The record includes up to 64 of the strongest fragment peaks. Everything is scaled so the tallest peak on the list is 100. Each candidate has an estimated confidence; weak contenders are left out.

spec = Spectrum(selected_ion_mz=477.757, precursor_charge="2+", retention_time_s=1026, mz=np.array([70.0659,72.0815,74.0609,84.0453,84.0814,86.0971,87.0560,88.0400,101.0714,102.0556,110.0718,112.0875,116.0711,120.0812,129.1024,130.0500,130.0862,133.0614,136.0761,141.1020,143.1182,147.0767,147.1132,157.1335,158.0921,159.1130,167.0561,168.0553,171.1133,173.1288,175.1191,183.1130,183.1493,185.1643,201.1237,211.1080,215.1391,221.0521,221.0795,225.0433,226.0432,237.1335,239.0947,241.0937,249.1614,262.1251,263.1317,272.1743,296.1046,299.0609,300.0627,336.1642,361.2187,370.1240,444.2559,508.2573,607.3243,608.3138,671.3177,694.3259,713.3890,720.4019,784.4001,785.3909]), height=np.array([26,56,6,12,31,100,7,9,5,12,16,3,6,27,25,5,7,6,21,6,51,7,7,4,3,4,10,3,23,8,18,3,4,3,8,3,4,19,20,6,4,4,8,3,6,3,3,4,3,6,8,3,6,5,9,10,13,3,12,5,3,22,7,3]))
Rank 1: AVLYM[+15.9949]VSR
Est. probability: 99%
Elemental formula: C42H71N11O12S | Monoisotopic mass: 953.5004 Da | Explained intensity: 48% | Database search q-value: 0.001 | Observed mass: 953.499 Da | Residues whose order the peaks leave open: A1-V2, V6-S7
Assignments: y1 at 175.1191 | y3 at 361.2187 | y4 at 508.2573 | y5 at 671.3177 | y5²⁺ at 336.1642 | y6 at 784.4001 | b2 at 171.1133 | y1-NH3 at 158.0921 | y4-CH4SO at 444.2559 | y5-CH4SO at 607.3243 | y6-CH4SO at 720.4019 | a2 at 143.1182 | V immonium at 72.0815 | L/I immonium at 86.0971 | R-NH3 immonium at 112.0875 | Y immonium at 136.0761

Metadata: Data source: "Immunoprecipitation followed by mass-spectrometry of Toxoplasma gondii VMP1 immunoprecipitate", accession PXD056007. This sample is of Toxoplasma gondii RH origin. Sample details: strain: RH TIR1; material: tachyzoites grown in human foreskin fibroblasts; genotype: VMP1 auxin-inducible degron, HA-tagged; treatment: no auxin (IAA); time: 48 h post-infection; extract: anti-HA immunoprecipitate. Digestion protease: trypsin. The fragmentation method was HCD, and the measurements were made on Q Exactive HF.